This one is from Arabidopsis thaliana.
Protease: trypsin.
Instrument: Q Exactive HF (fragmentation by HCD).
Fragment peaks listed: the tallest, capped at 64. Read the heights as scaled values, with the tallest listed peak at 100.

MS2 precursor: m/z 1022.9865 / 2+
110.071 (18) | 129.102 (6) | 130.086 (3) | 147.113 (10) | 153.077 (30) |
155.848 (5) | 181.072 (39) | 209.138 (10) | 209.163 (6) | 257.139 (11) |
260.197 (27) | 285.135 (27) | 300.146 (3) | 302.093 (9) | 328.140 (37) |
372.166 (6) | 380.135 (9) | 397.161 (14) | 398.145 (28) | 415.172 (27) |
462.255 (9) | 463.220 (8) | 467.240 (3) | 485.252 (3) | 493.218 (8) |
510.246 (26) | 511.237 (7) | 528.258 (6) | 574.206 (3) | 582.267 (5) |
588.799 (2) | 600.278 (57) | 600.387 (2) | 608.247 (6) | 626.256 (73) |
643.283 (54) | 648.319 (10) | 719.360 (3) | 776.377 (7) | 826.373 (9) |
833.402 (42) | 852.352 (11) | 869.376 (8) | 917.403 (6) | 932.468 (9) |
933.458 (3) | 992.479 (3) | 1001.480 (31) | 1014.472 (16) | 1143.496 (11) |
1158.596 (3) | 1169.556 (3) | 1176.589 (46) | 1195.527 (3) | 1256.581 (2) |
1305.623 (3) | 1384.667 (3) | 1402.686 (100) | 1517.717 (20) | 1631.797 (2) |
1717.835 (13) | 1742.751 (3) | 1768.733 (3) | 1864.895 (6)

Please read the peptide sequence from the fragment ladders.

The precursor ion at m/z 1022.9865 carries charge 2+, so its neutral mass is 2043.958 Da.

Starting from water plus a proton (19.018), the y series reads from the C-terminus:
y1 147.113: +128.095 = K
y2 260.197: +113.084 = L/I
y4 462.255: +202.058 = a gap (could be A + M, or D + S, in either order)
y? 648.319: +186.064 = a gap (could be W, or A + D, or E + G, in either order)
y? 719.360: +71.041 = A
y? 776.377: +57.017 = G
y? 833.402: +57.025 = G
y? 932.468: +99.066 = V
y? 1176.589: +244.121 = a gap (could be F + P, or L/I + M, in either order)
y? 1305.623: +129.034 = E
y? 1402.686: +97.063 = P
y? 1517.717: +115.031 = D
y? 1717.835: +200.118 = a gap (could be L/I + S, or T + V, in either order)
y? 1864.895: +147.060 = F
From the final y ion to the whole peptide (MH+): 180.07 = H with the terminal +43.01

b ions: N-terminus first, starting mass one proton (1.007):
b1 181.072: +180.065 = H with the terminal +43.01
b2 328.140: +147.068 = F
b3 415.172: +87.032 = S
b4 528.258: +113.086 = L/I
b5 643.283: +115.025 = D
b7 869.376: +226.093 = a gap (could be E + P, in either order)

Together the steps give (+43.01)-HFSLDPE[244.121]VGGA[186.064][202.058]LK, with each open stretch written as its mass. Any L could be I.

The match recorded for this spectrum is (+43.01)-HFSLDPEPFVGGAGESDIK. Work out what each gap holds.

244.121: PF, 244.121 by calculation
186.064: GE, 186.064 by calculation
202.058: SD, 202.059 by calculation
Whole peptide: calculated 2043.954 Da, measured 2043.958.

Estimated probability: 0.90
What each peak is: immonium H at 110.071; y1-H2O at 129.102; y1-NH3 at 130.086; y1 at 147.113; a1 at 153.077; b1 at 181.072; y2 at 260.197; a2 at 300.146; b2 at 328.140; b3-H2O at 397.161; b3 at 415.172; y4 at 462.255; int FSLD at 463.220; b4-H2O at 510.246; b4 at 528.258; y12^2+ at 588.799; b5 at 643.283; y6 at 648.319; y7 at 719.360; y8 at 776.377; y9 at 833.402; b7 at 869.376; y10 at 932.468; prec-NH3^2+ at 1014.472; y12 at 1176.589; y13 at 1305.623; y14-H2O at 1384.667; y14 at 1402.686; y15 at 1517.717; y17 at 1717.835; y18 at 1864.895